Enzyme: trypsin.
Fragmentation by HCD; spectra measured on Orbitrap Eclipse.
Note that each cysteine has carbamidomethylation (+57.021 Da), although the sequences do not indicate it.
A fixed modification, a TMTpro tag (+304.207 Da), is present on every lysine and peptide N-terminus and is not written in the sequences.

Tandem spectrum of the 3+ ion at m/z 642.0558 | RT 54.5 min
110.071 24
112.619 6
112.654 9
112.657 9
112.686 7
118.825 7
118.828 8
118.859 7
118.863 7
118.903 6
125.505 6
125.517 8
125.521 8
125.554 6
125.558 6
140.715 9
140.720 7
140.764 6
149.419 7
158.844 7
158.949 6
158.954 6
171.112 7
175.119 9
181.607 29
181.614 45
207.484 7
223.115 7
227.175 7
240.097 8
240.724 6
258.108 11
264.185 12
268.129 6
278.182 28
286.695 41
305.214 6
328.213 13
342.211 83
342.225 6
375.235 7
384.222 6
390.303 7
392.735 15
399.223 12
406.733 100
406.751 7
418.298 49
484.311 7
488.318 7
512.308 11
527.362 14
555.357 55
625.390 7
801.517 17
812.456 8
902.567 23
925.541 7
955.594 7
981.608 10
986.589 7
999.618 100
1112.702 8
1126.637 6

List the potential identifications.
* LHQEIPTSLLILSR (0.99)

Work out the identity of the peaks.
y1+ 175.119; y3+ 375.235; y4+ 488.318; y7+ 801.517; y8+ 902.567; y9+ 999.618; y10+ 1112.702; b1+ 418.298; b2+ 555.357; b2++ 278.182; b3++ 342.211; b4+ 812.456; b4++ 406.733; b5+ 925.541; y9-H2O+ 981.608; a1+ 390.303; a2+ 527.362; internal LL 227.175; internal QE-H2O 240.097; internal QE 258.108; internal IPTS 399.223; internal PTSLL 512.308; internal PTSLLI 625.390; immonium H 110.071; tag ion 305.214

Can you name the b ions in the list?
b1, b2, b3, b4 and b5.